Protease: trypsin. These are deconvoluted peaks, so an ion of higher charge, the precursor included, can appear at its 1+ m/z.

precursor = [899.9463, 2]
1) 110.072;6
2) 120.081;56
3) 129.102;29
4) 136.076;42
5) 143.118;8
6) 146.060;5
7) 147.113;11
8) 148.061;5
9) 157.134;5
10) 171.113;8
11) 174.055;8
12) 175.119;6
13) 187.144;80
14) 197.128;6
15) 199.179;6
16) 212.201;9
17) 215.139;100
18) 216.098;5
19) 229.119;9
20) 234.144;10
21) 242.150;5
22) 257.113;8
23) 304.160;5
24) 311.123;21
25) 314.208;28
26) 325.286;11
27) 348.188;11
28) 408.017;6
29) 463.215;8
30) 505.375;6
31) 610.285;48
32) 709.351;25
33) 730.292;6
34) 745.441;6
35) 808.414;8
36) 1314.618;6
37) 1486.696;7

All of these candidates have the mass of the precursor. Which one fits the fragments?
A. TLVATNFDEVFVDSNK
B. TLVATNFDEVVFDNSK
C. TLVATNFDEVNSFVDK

Candidate B.

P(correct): 99%
Peak annotations:
y1	147.113
y2	234.144
y3	348.188
y4	463.215
y5	610.285
y6	709.351
y7	808.414
b2	215.139
b3	314.208
y1-H2O	129.102
b2-H2O	197.128
a2	187.144
int. VA-CO	143.118
int. VA	171.113
int. TN	216.098
int. EV	229.119
imm F	120.081